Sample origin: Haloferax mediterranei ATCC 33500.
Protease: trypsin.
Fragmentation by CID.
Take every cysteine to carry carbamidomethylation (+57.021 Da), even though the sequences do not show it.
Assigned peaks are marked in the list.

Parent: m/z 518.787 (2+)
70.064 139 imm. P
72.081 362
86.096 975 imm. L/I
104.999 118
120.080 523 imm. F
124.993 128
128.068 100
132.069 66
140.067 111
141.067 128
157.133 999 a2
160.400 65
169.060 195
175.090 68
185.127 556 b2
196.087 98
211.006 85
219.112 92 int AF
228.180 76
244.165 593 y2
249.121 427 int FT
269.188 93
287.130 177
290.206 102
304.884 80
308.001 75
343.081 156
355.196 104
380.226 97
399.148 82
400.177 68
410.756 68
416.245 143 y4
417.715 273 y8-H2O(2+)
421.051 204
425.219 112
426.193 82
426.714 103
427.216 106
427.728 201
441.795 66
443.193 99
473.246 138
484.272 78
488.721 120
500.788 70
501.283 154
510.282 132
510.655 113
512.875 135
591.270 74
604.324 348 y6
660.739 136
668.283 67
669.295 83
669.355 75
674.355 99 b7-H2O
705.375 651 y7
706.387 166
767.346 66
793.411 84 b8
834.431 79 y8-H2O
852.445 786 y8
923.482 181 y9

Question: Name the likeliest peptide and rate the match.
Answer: LAFTSTATPK
Match probability: 0.99

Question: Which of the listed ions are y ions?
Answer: y2, y4, y6, y7, y8 and y9.